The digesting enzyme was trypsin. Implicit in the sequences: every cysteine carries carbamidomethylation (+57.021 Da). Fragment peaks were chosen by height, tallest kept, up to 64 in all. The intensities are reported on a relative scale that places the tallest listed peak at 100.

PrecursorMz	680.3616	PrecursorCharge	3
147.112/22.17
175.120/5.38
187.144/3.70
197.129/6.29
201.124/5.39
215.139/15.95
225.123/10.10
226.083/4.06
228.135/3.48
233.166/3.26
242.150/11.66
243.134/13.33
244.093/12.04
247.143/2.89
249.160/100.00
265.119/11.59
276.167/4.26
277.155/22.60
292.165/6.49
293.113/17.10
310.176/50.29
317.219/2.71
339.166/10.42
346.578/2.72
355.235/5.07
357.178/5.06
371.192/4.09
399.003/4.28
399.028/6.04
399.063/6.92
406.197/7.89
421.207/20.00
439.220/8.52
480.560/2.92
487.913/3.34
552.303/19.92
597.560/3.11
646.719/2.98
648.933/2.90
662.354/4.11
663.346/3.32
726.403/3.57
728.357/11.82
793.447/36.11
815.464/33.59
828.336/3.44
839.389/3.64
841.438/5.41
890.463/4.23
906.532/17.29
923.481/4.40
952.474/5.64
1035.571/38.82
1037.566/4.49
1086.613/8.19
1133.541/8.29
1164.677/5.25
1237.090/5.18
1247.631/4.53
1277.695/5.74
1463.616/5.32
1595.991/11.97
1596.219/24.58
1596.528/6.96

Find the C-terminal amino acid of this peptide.
Lysine [K].

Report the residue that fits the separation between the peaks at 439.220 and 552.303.
The spacing comes out at 113.083. That corresponds to leucine or isoleucine (L/I), residue mass 113.084.

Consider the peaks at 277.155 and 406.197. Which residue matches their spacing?
Gap of 129.042 observed, consistent with residue mass 129.043 for glutamate (E).

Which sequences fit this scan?
IYELNENKEIIQLEYK
Confidence in the match: high

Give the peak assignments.
249.160 [a2] | 310.176 [y2] | 1035.571 [y8] | 793.447 [y6] | 277.155 [b2] | 147.112 [y1] | 421.207 [y3-H2O] | 552.303 [y4] | 906.532 [y7] | 293.113 [internal-YE] | 215.139 [internal-EL-CO] | 243.134 [internal-EL] | 244.093 [internal-NE] | 242.150 [internal-IQ] | 265.119 [internal-YE-CO] | 339.166 [internal-ELN-H2O] | 225.123 [internal-EL-H2O] | 439.220 [y3] | 1133.541 [b9] | 406.197 [b3] | 292.165 [y2-H2O] | 1277.695 [y10] | 355.235 [internal-IIQ] | 357.178 [internal-ELN] | 662.354 [y5-H2O] | 371.192 [internal-QLE] | 226.083 [internal-NE-H2O] | 228.135 [internal-LN]

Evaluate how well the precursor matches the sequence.
Calculated m/z: 680.3614; error: +0.3 ppm.

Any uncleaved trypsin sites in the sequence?
1: after K8.